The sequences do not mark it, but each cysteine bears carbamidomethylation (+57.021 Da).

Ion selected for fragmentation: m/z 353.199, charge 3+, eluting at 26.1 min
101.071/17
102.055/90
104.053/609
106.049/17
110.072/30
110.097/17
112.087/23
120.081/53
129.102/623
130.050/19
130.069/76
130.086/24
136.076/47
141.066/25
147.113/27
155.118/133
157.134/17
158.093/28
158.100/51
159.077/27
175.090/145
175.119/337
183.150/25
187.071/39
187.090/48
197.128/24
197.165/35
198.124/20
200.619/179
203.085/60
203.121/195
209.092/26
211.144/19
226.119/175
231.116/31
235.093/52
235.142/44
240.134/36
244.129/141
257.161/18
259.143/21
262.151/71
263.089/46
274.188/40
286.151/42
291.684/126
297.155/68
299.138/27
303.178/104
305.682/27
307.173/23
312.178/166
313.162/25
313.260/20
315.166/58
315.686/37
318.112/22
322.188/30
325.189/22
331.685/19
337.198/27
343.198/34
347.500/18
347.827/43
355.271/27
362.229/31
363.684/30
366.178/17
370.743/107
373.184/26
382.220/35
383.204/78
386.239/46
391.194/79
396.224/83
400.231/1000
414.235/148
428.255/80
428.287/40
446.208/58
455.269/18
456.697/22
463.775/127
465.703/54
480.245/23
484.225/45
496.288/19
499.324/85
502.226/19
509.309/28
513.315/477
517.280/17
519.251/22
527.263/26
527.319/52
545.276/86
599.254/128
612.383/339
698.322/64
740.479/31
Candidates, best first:
1) MADKVLPQR (prob. 99%)
PTMs: none
Calculated monoisotopic mass: 1056.5750 Da
Bond coverage: 8 of 8
Protein match: SWI/SNF-related matrix-associated actin-dependent regulator of chromatin subfamily D member 2 (SMARCD2, Q92925)
Protein's organism: Homo sapiens
Measured neutral mass: 1056.575 Da
Ions assigned: y1 = 175.119, y2 = 303.178, y3 = 400.231, y3++ = 200.619, y4 = 513.315, y4++ = 257.161, y5 = 612.383, y6 = 740.479, y6++ = 370.743, y7++ = 428.255, y8++ = 463.775, b2 = 203.085, b3 = 318.112, b4 = 446.208, b5 = 545.276, y1-NH3 = 158.093, y2-NH3 = 286.151, y3-H2O = 382.220, y3-NH3 = 383.204, y4-NH3 = 496.288, y6-NH3++ = 362.229, b5-H2O = 527.263, a2 = 175.090, a5 = 517.280, int AD-CO = 159.077, int LP-CO = 183.150, int AD = 187.071, int PQ-CO = 198.124, int LP = 211.144, int PQ = 226.119, int DK = 244.129, int ADK = 315.166, int DKV = 343.198, int ADKV = 414.235, imm(Q) = 101.071, imm(M) = 104.053, imm(R-NH3) = 112.087

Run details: Material from Homo sapiens was analysed. Digestion of the proteins employed trypsin. Fragmentation mode: HCD.